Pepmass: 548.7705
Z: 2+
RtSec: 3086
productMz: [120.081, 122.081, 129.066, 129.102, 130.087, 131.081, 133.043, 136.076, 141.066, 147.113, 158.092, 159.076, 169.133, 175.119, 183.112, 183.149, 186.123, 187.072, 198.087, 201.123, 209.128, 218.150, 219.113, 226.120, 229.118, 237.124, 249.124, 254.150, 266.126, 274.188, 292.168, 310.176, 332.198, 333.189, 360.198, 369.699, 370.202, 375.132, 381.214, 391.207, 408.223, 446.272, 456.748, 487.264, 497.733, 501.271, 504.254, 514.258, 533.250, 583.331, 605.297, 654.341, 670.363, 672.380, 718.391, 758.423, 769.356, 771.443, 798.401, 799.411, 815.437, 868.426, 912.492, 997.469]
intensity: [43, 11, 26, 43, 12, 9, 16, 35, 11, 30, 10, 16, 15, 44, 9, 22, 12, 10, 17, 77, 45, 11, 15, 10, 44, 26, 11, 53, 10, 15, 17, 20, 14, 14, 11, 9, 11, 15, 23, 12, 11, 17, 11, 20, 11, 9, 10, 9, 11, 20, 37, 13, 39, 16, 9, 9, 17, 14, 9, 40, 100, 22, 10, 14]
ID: VEVDC(cam)IAYK (99%)
Modified residues: carbamidomethylation on C5 | Mass error: -0.5 ppm | Intensity explained: 29% | Bond coverage: 6 of 8 | Source protein: Endoribonuclease L-PSP (Rmet_4773, Q1LDZ1) | Residues: 118-126 | Taxon: Cupriavidus metallidurans
What each peak is: 129.102 is y1-H2O; 130.087 is y1-NH3; 133.043 is imm. C(cam); 136.076 is imm. Y; 147.113 is y1; 201.123 is a2; 229.118 is b2; 292.168 is y2-H2O; 310.176 is y2; 375.132 is int. VDC(cam); 381.214 is y3; 769.356 is y6; 868.426 is y7; 997.469 is y8

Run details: Organism of origin: Cupriavidus metallidurans CH34. Sample conditions: medium: Tris-buffered mineral salt medium with sodium gluconate. Proteins were subjected to digestion with trypsin. The mass spectrometer used was Orbitrap Exploris 480, with HCD as the fragmentation method.